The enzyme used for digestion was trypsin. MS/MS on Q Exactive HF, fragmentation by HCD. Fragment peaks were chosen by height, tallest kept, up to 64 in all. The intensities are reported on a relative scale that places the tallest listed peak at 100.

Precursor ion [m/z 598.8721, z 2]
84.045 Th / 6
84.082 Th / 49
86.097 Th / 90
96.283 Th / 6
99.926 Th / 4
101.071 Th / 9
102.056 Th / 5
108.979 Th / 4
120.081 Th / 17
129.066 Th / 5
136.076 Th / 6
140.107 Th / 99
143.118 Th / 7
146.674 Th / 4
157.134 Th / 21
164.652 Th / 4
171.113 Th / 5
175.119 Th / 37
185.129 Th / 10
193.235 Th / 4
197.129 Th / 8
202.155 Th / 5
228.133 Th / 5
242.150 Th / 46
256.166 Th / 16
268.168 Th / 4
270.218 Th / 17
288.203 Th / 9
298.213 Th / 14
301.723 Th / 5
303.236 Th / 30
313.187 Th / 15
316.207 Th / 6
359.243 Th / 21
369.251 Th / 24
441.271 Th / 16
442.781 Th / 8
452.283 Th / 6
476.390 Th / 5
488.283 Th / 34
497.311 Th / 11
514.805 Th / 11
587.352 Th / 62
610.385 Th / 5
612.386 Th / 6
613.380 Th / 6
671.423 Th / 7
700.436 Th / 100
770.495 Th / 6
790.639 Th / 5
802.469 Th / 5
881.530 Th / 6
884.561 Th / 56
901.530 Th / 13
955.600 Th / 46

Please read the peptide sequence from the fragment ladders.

The 2+ precursor ion, m/z 598.8721, has neutral mass 1195.730 Da.

Series: y; read from: C-terminus; start: water plus a proton (19.018):
y1 175.119: +156.101 = R
y2 288.203: +113.084 = L/I
y3 359.243: +71.040 = A
y4 488.283: +129.040 = E
y5 587.352: +99.069 = V
y6 700.436: +113.084 = L/I
y? 884.561: +184.125 = tentatively A + L/I, order unknown
y? 955.600: +71.039 = A
Step from the last y ion to MH+: 241.14 = tentatively L/I + Q, order unknown

b ions, from the N-terminus, starting at a proton (1.007):
b? 129.066: +128.059 = tentatively Q, or A + G, order unknown
b? 242.150: +113.084 = L/I
b? 313.187: +71.037 = A
b? 497.311: +184.124 = tentatively A + L/I, order unknown
b? 610.385: +113.074 = L/I

From these steps alone: (128.059 Da)LA(184.124 Da)LVEALR. Read L as L or I.

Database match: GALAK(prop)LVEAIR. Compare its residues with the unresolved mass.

GA weighs 128.059, for the gap of 128.059.
K(prop) weighs 184.121, for the gap of 184.124.
Calculated mass 1195.729 Da; observed 1195.730 Da.

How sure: very likely, 90%
Peak annotations: y1 (175.12); y2 (288.20); y3 (359.24); y4 (488.28); y5 (587.35); y6 (700.44); y7 (884.56); y7(2+) (442.78); y8 (955.60); b2 (129.07); b3 (242.15); b4 (313.19); b5 (497.31); b6 (610.39); a2 (101.07); int. AL-CO (157.13); int. AL (185.13); int. AK(prop) (256.17); int. K(prop)L-CO (270.22); int. K(prop)L (298.21); int. LAK(prop) (369.25); E-H2O immonium (84.05); L/I immonium (86.10); E immonium (102.06)